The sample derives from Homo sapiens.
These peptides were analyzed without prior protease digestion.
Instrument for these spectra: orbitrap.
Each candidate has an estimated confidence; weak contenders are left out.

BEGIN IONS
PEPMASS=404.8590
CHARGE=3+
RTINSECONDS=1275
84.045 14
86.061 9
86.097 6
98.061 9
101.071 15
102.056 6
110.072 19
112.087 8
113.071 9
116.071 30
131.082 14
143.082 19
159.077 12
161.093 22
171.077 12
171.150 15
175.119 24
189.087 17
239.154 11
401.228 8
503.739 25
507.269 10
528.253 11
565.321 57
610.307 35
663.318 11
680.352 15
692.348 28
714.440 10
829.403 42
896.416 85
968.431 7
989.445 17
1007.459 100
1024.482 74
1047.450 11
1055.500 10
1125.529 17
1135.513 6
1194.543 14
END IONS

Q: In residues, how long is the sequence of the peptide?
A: 10 residues long.

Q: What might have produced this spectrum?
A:
1. STQSEDFSRR - confident

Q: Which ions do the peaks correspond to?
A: 175.12: y(1)+ | 565.32: y(4)+ | 680.35: y(5)+ | 896.42: y(7)+ | 1024.48: y(8)+ | 1125.53: y(9)+ | 189.09: b(2)+ | 401.23: y(3)-NH3+ | 663.32: y(5)-NH3+ | 1007.46: y(8)-NH3+ | 503.74: y(8)-H2O++ | 171.08: b(2)-H2O+ | 161.09: a(2)+ | 84.05: immonium E-H2O | 101.07: immonium Q | 102.06: immonium E | 112.09: immonium R-NH3

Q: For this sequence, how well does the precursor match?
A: That is an error of +1.7 ppm, since the calculated m/z is 404.8583.

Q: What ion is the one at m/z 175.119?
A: m/z: 175.119 | Ion: y(1)+ | Description: the last residue (R), charge 1+